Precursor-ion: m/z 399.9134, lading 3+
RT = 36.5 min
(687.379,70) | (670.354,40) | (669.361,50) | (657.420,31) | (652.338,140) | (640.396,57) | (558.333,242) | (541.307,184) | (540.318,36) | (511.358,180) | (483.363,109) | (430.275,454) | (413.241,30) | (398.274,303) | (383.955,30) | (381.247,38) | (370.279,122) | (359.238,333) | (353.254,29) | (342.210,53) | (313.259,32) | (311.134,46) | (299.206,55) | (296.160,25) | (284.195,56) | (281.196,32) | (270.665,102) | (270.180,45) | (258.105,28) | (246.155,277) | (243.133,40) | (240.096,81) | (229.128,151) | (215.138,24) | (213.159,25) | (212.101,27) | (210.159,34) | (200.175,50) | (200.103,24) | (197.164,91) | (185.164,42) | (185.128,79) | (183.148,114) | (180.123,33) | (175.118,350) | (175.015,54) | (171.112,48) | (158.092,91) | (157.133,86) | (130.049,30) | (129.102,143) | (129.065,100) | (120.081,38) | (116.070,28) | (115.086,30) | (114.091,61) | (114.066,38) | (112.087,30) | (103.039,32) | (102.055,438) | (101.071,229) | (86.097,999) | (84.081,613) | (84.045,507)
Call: KVAVIEQALAR
Conf.: 99%
Mods: none
Formula: C53H96N16O15
Calculated mass: 1196.7241 Da
Explained intensity: 84%
Source protein: Nicotinate-nucleotide--dimethylbenzimidazole phosphoribosyltransferase (cobT, A0A0K2GCC8)
Observed mass: 1196.718 Da
Order not shown by the fragments: K1-A3
What each peak is:
175.118 → y1
246.155 → y2
359.238 → y3
180.123 → y3²⁺
430.275 → y4
558.333 → y5
687.379 → y6
299.206 → b3
398.274 → b4
511.358 → b5
640.396 → b6
158.092 → y1-NH3
229.128 → y2-NH3
342.210 → y3-NH3
541.307 → y5-NH3
669.361 → y6-H2O
670.354 → y6-NH3
210.159 → b2-H2O
281.196 → b3-H2O
381.247 → b4-NH3
200.175 → a2
370.279 → a4
483.363 → a5
157.133 → int(AL-CO)
171.112 → int(VA)
185.128 → int(AL)
185.164 → int(VI-CO)
200.103 → int(QA)
213.159 → int(VI)
215.138 → int(IE-CO)
240.096 → int(EQ-H2O)
243.133 → int(IE)
258.105 → int(EQ)
270.180 → int(VAV)
284.195 → int(AVI)
84.045 → E-H2O immonium
84.081 → K-NH3 immonium
86.097 → L/I immonium
101.071 → Q immonium
102.055 → E immonium
112.087 → R-NH3 immonium

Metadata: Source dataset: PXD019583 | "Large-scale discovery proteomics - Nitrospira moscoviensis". Taxon: Nitrospira moscoviensis. The sample: run type: fraction series; strain: M-1; genome: NZ_CP011801.1; material: cells; medium: NOB mineral salts medium with nitrite; setting: membrane bioreactor, steady state; extract: soluble protein fraction, high pH reversed-phase fractionated; fraction: high pH fraction 5. Protein digestion was performed with trypsin. The measurements were made on Q Exactive.